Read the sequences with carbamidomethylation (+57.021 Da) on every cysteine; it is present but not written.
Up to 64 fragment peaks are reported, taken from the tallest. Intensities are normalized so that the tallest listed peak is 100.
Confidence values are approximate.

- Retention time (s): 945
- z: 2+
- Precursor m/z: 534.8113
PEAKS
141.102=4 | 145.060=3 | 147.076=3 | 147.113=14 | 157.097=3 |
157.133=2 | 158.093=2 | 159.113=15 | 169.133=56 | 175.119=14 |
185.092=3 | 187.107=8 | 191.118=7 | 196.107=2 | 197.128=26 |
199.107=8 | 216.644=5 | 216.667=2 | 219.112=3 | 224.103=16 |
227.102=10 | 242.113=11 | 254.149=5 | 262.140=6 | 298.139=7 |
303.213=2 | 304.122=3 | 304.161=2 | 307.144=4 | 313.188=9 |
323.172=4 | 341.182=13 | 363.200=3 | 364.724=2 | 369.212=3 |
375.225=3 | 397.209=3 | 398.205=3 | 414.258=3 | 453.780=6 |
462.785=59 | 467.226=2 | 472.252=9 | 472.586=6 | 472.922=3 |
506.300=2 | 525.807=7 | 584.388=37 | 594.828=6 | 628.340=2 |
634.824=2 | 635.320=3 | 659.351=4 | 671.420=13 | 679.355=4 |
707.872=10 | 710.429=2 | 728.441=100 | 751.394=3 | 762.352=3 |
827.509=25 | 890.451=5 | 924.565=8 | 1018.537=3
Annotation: 145.060 is b2; 157.097 is VG internal; 158.093 is y1-17; 169.133 is PV-28 internal; 175.119 is y1; 185.092 is SP internal; 197.128 is PV internal; 224.103 is b3-18; 242.113 is b3; 254.149 is PVG internal; 303.213 is y2; 313.188 is a4; 323.172 is b4-18; 341.182 is b4; 364.724 is y7^2; 369.212 is SPAL internal; 398.205 is b5; 414.258 is y8^2; 453.780 is y9-18^2; 462.785 is y9^2; 467.226 is b6-18; 506.300 is y10^2; 525.807 is parent-18^2; 584.388 is y5; 635.320 is b8-18; 671.420 is y6; 710.429 is y7-18; 728.441 is y7; 827.509 is y8; 924.565 is y9
Peptide: GSPVGSPALKR
Estimated probability: 0.99
Calculated monoisotopic mass: 1067.6087 Da; Explained intensity: 72%; Cleavages seen: 8 of 10; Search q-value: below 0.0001; Protein match: FRAS1-related extracellular matrix protein 2 (FREM2, F1MFH3); Location: 290-300; Species: Bos taurus; Observed mass: 1067.608 Da
Another precursor seems to contribute: VSPEAVKKEEELDK [z=3] - 147.113 is y1; 187.107 is b2; 262.140 is y2; 375.225 is y3; 762.352 is y6; 890.451 is y7; 1018.537 is y8

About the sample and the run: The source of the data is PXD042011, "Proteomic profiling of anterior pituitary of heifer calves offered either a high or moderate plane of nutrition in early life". The analysed material came from Bos taurus. Sample details: material: anterior pituitary; time: 21 weeks of age. Digested with trypsin. Precursors were fragmented using HCD; instrument: Q Exactive HF.